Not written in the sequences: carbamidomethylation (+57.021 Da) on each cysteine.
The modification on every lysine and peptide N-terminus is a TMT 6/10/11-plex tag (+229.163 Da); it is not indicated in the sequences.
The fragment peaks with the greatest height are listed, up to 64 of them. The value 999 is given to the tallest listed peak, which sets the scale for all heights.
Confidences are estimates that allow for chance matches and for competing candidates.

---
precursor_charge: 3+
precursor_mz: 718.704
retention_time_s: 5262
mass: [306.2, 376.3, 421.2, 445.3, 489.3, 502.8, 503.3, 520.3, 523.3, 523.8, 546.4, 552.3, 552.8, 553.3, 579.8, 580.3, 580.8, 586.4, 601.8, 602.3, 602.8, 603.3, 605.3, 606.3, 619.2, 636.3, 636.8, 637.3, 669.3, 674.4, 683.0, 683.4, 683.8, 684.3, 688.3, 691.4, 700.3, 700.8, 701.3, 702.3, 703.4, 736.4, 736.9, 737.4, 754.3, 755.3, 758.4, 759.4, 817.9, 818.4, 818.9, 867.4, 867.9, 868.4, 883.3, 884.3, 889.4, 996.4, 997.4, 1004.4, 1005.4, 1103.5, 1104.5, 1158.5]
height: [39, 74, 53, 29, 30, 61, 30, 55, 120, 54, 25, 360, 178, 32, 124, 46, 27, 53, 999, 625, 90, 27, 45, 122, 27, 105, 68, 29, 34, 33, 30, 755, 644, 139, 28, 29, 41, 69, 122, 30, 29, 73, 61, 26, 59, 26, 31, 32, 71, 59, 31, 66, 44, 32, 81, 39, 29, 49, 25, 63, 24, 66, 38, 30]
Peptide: LSEEASQALIEAYVDMR
Probability correct: 99%
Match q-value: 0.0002
Organism: Homo sapiens
Stretches of unproven order: L1-E4, S6-A8, M16-R17
Labelled peaks:
y5 683.4
b9++ 579.8
b11++ 701.3
b8++ 523.3
b10++ 636.3
y7 883.3
y6 754.3
y4 520.3
y3 421.2
y8 996.4
y2 306.2
y7 isotope 884.3
b5 759.4
b9 1158.5
b4 688.3
y6 isotope 755.3
y8 isotope 997.4

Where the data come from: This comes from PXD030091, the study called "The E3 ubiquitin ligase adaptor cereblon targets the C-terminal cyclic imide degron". Species listed for the study: Homo sapiens and Bos taurus. Sample details: strain: HEK293T; material: cells. Enzyme used for proteolysis: trypsin. MS2 spectra: CID, acquired on Orbitrap Fusion Lumos. Low-resolution MS/MS; allow 0.5 m/z on fragment masses.